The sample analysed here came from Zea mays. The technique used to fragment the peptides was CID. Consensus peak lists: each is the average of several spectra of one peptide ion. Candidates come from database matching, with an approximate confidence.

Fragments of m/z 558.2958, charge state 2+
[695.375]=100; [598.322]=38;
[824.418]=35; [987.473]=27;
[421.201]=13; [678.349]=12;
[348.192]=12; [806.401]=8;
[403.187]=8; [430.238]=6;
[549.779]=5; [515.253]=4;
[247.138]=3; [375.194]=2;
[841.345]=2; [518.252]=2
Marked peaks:
- y7, 695.38
- y6, 598.32
- y8, 824.42
- y9, 987.47
- b3, 421.20
- y7-NH3, 678.35
- y7²⁺, 348.19
- y8-H2O, 806.40
- b3-H2O, 403.19
- y4, 430.24
- p-NH3²⁺, 549.78
- b4, 518.25
Sequence: KYEPPAAPSR
Assignment confidence: very high, 99%
Molecular formula: C50H78N14O15; Bonds covered: 5 of 9; Residues whose order the peaks leave open: P5-A6, A7-R10